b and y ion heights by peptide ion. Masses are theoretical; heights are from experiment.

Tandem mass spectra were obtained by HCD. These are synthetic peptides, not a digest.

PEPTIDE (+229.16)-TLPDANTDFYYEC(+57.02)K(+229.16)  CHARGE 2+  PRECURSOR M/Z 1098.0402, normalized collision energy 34
[331.218, 809] [b1]
[376.276, 240] [y1]
[444.302, 999] [b2]
[536.306, 380] [y2]
[541.355, 20] [b3]
[656.382, 619] [b4]
[665.349, 240] [y3]
[727.419, 90] [b5]
[828.412, 270] [y4]
[841.462, 90] [b6]
[876.393, 60] [y12++]
[932.935, 30] [y13++]
[942.509, 40] [b7]
[991.476, 160] [y5]
[1057.536, 220] [b8]
[1138.544, 290] [y6]
[1204.605, 60] [b9]
[1253.571, 70] [y7]
[1354.619, 50] [y8]
[1367.668, 50] [b10]
[1468.662, 40] [y9]
[1530.731, 10] [b11]
[1539.699, 110] [y10]
[1654.726, 10] [y11]
[1659.774, 10] [b12]
[1751.778, 90] [y12]

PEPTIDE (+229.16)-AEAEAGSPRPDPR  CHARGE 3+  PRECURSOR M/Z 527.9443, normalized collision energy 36
[175.119, 110] [y1]
[272.172, 669] [y2]
[430.250, 20] [b2]
[501.287, 10] [b3]
[549.791, 40] [b9++]
[630.330, 40] [b4]
[655.831, 999] [b11++]
[758.388, 20] [b6]
[845.420, 30] [b7]
[1081.538, 30] [y10]

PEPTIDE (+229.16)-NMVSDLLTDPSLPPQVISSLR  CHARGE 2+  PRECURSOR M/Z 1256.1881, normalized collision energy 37
[175.119, 80] [y1]
[288.203, 30] [y2]
[344.213, 290] [b1]
[375.235, 20] [y3]
[462.267, 50] [y4]
[475.254, 410] [b2]
[574.322, 320] [b3]
[661.354, 100] [b4]
[674.420, 40] [y6]
[776.381, 729] [b5]
[802.478, 20] [y7]
[889.465, 280] [b6]
[899.531, 60] [y8]
[996.584, 420] [y9]
[1002.549, 170] [b7]
[1103.597, 50] [b8]
[1109.668, 30] [y10]
[1196.700, 20] [y11]
[1218.624, 370] [b9]
[1293.753, 999] [y12]
[1402.708, 20] [b11]
[1408.779, 30] [y13]
[1509.827, 30] [y14]
[1515.793, 20] [b12]
[1735.995, 20] [y16]

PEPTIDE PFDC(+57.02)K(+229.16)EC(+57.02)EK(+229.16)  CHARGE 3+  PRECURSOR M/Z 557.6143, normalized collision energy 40
[245.128, 270] [b2]
[360.155, 370] [b3]
[376.276, 899] [y1]
[439.226, 70] [b5++]
[503.747, 30] [b6++]
[505.318, 559] [y2]
[520.186, 40] [b4]
[576.328, 360] [y5++]
[656.344, 899] [y6++]
[665.349, 699] [y3]
[713.857, 999] [y7++]
[787.391, 809] [y8++]
[794.392, 460] [y4]
[877.444, 20] [b5]
[1006.487, 20] [b6]

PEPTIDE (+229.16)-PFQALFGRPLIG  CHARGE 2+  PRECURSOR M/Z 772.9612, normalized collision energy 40
[189.123, 160] [y2]
[302.207, 50] [y3]
[399.260, 220] [y4]
[474.291, 460] [b2]
[573.835, 240] [b8++]
[602.350, 679] [b3]
[612.383, 210] [y6]
[622.361, 100] [b9++]
[673.387, 999] [b4]
[678.903, 200] [b10++]
[735.445, 70] [b11++]
[759.451, 260] [y7]
[786.471, 839] [b5]
[872.535, 200] [y8]
[933.540, 300] [b6]
[943.572, 330] [y9]
[990.561, 250] [b7]
[1071.631, 210] [y10]
[1218.699, 210] [y11]

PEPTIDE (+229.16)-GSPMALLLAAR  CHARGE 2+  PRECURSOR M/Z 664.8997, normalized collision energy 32
[175.119, 989] [y1]
[246.156, 80] [y2]
[287.192, 320] [b1]
[317.193, 110] [y3]
[374.224, 999] [b2]
[430.277, 110] [y4]
[478.292, 20] [y9++]
[543.361, 130] [y5]
[602.317, 130] [b4]
[673.354, 470] [b5]
[727.482, 120] [y7]
[786.438, 839] [b6]
[858.523, 70] [y8]
[899.522, 629] [b7]
[955.576, 889] [y9]
[1012.606, 360] [b8]
[1042.608, 240] [y10]
[1083.643, 290] [b9]
[1154.681, 270] [b10]

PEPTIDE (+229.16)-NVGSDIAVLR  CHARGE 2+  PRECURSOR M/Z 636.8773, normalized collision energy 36
[175.119, 500] [y1]
[288.203, 60] [y2]
[344.213, 330] [b1]
[387.271, 30] [y3]
[443.282, 140] [b2]
[458.309, 60] [y4]
[500.303, 60] [b3]
[571.393, 779] [y5]
[587.335, 60] [b4]
[686.420, 40] [y6]
[702.362, 999] [b5]
[773.452, 40] [y7]
[815.446, 330] [b6]
[830.473, 300] [y8]
[886.483, 659] [b7]
[929.541, 230] [y9]
[985.552, 290] [b8]
[1098.636, 130] [b9]

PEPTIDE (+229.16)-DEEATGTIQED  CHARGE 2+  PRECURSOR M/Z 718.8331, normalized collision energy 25
[134.045, 190] [y1]
[263.087, 260] [y2]
[391.146, 579] [y3]
[504.230, 70] [y4]
[603.282, 100] [b3]
[674.319, 370] [b4]
[775.367, 290] [b5]
[832.389, 220] [b6]
[933.436, 789] [b7]
[1046.520, 999] [b8]
[1174.579, 529] [b9]

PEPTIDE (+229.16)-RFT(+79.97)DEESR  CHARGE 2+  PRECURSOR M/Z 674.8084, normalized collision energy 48
[175.119, 729] [y1]
[262.151, 999] [y2]
[386.271, 280] [b1]
[391.194, 180] [y3]
[520.236, 450] [y4]
[533.340, 30] [b2]

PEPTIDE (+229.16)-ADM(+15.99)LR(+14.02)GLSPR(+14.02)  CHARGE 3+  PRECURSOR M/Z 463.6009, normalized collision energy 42
[189.135, 380] [y1]
[286.187, 190] [y2]
[301.207, 170] [b1]
[357.224, 40] [y6++]
[373.219, 230] [y3]
[413.767, 180] [y7++]
[416.234, 999] [b2]
[452.250, 10] [b6++]
[486.303, 140] [y4]
[508.792, 20] [b7++]
[543.325, 709] [y5]
[552.308, 20] [b8++]
[563.270, 90] [b3]

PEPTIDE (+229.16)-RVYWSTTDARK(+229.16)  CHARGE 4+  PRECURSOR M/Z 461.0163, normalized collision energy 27
[302.211, 749] [y3++]
[376.276, 10] [y1]
[460.772, 130] [y6++]
[461.261, 999] [b5++]
[504.288, 20] [y7++]
[562.309, 20] [b7++]
[619.822, 460] [b8++]

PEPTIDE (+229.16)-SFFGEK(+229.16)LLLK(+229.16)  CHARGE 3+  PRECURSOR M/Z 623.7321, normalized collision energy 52
[317.202, 599] [b1]
[376.276, 999] [y1]
[464.271, 440] [b2]
[489.360, 340] [y2]
[577.834, 140] [b6++]
[602.444, 160] [y3]
[611.339, 220] [b3]
[668.361, 170] [b4]
[715.528, 170] [y4]
[797.403, 250] [b5]

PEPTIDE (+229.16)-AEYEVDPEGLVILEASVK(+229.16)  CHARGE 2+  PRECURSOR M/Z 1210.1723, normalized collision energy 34
[301.207, 60] [b1]
[376.276, 210] [y1]
[430.250, 150] [b2]
[475.344, 70] [y2]
[562.376, 140] [y3]
[593.313, 90] [b3]
[633.413, 150] [y4]
[722.356, 240] [b4]
[762.456, 100] [y5]
[821.424, 170] [b5]
[875.540, 150] [y6]
[936.451, 999] [b6]
[988.624, 100] [y7]
[1087.692, 50] [y8]
[1162.547, 50] [b8]
[1200.776, 20] [y9]
[1219.568, 40] [b9]
[1257.798, 60] [y10]
[1332.652, 60] [b10]
[1386.841, 10] [y11]
[1431.720, 70] [b11]
[1483.893, 420] [y12]
[1544.805, 40] [b12]
[1598.920, 70] [y13]
[1657.889, 20] [b13]
[1697.989, 20] [y14]